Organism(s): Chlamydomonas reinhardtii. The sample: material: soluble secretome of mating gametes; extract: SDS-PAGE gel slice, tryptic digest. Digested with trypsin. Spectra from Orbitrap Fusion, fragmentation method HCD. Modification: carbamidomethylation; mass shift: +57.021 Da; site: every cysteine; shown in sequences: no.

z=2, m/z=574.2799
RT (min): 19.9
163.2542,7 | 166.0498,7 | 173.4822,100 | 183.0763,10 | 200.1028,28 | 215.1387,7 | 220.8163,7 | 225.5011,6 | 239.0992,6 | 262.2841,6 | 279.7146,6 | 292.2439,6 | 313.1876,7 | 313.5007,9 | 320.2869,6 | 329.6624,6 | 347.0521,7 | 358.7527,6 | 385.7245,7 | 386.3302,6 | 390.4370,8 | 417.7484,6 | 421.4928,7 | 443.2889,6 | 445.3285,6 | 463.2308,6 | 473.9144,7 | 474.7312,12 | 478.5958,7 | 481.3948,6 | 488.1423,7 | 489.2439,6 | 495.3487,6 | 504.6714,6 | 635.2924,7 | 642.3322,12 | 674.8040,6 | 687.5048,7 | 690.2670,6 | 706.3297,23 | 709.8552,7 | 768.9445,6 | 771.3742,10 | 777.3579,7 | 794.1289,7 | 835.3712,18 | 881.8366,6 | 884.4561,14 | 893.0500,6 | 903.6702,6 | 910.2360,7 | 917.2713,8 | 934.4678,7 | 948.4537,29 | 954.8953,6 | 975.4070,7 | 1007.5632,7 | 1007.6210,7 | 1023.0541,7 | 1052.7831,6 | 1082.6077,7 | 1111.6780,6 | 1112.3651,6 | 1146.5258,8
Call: AQLEANM[Oxidation]QAR, probability 90%
Modifications: oxidation on M7
Formula: C45H78N16O17S
Precursor error: +0.1 ppm
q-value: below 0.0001
Protein match: Polyadenylate-binding protein (CHLRE_01g039300v5, A0A2K3E7A5)
Precursor neutral mass: 1146.545 Da
Order not shown by the fragments: A1-Q2, N6-R10
Fragment assignments:
b2-NH3 183.0763
b2 200.1028
b3 313.1876
y8^2+ 474.7312
y5 635.2924
y6-CH4SO 642.3322
y6 706.3297
y7-CH4SO 771.3742
y7 835.3712
y8-CH4SO 884.4561
y8 948.4537